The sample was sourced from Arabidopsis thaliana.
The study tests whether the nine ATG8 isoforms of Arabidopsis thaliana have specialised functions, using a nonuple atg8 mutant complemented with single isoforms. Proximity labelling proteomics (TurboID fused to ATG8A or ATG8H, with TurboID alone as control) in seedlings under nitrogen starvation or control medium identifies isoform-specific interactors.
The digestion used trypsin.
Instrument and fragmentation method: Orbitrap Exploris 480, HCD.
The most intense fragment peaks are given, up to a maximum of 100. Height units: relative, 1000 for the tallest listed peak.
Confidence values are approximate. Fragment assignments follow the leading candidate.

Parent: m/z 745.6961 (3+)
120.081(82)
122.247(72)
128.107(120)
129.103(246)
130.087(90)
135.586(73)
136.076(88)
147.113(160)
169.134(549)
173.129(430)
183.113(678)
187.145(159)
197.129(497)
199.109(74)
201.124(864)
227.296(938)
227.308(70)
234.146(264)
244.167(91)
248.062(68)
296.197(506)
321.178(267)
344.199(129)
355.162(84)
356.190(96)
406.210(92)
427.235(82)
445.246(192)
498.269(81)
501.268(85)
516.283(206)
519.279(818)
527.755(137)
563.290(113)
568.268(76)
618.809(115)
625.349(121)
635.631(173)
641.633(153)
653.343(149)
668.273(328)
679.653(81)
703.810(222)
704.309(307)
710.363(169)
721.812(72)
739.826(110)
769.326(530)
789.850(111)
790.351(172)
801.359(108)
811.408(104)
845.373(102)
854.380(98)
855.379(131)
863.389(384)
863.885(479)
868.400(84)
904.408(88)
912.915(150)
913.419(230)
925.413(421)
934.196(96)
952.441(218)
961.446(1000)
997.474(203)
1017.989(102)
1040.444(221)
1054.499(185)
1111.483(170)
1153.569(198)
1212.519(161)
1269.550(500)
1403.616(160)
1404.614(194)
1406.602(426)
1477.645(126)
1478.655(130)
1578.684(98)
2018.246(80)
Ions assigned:
| m/z | ion |
|---|---|
| 147.113 | y1 |
| 234.146 | y2 |
| 321.178 | y3 |
| 519.279 | y5 |
| 668.273 | y6 |
| 769.326 | y7 |
| 868.400 | y8 |
| 925.413 | y9 |
| 1040.444 | y10 |
| 1111.483 | y11 |
| 1212.519 | y12 |
| 1269.550 | y13 |
| 1406.602 | y14 |
| 703.810 | y14++ |
| 1477.645 | y15 |
| 1578.684 | y16 |
| 789.850 | y16++ |
| 863.389 | y17++ |
| 912.915 | y18++ |
| 961.446 | y19++ |
| 1017.989 | y20++ |
| 201.124 | b2 |
| 129.103 | y1-H2O |
| 130.087 | y1-NH3 |
| 501.268 | y5-H2O |
| 854.380 | y17-H2O++ |
| 904.408 | y18-NH3++ |
| 952.441 | y19-H2O++ |
| 183.113 | b2-H2O |
| 296.197 | b3-H2O |
| 173.129 | a2 |
| 169.134 | int(PV-CO) |
| 197.129 | int(PV) |
| 199.109 | int(PT) |
| 344.199 | int(PVF) |
| 445.246 | int(PVFT) |
| 516.283 | int(PVFTA) |
| 653.343 | int(PVFTAH) |
| 120.081 | imm. F |
| 704.309 | y14++ isotope |
| 790.351 | y16++ isotope |
| 863.885 | y17++ isotope |
| 913.419 | y18++ isotope |
| 1478.655 | y15 isotope |
Best hit: VTIPVFTAHGTADGVTC(mmts)PTSSK (prob. 0.99)
PTMs: methylthio (MMTS) blocking on C17 | Monoisotopic mass: 2234.0711 Da | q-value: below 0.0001 | Observed mass: 2234.066 Da | Residues the ladder does not order: V1-T2, P18-T19